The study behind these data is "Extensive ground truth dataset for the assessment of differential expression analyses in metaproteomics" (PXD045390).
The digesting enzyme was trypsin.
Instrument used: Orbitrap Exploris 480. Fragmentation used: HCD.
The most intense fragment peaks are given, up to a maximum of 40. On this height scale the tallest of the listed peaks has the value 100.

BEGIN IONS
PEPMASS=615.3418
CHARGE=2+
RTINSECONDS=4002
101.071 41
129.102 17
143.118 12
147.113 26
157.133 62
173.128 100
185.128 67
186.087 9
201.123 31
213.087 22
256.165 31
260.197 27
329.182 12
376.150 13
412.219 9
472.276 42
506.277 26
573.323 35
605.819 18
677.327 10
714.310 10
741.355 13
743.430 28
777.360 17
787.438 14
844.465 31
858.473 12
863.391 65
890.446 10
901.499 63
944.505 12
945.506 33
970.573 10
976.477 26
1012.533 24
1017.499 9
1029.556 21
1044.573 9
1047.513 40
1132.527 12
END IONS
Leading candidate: SIQGTGITPDIK
Estimated confidence: 99%
Mods: none | Calculated mass: 1228.6663 Da | Precursor mass error: +2.2 ppm | Share of listed intensity explained: 49% | Bond coverage: 7 of 11 | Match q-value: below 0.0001 | Observed mass: 1228.669 Da | Order taken from the database: S1-I2, G4-T5, G6-I7, P9-D10
Peaks accounted for: immonium Q 101.071, y(1)-18 129.102, y(1) 147.113, a(2) 173.128, int QG 186.087, b(2) 201.123, int PD 213.087, y(2) 260.197, b(3) 329.182, y(4) 472.276, y(10)-18^2+ 506.277, y(5) 573.323, y(7) 743.430, y(9) 901.499, y(10)-17 1012.533, y(10) 1029.556
Looks chimeric with: AIALGEDQGMVK (2+, m/z 616.32): b(2) 185.128, b(3) 256.165, y(6) 677.327, y(8) 863.391, y(9) 976.477, y(10) 1047.513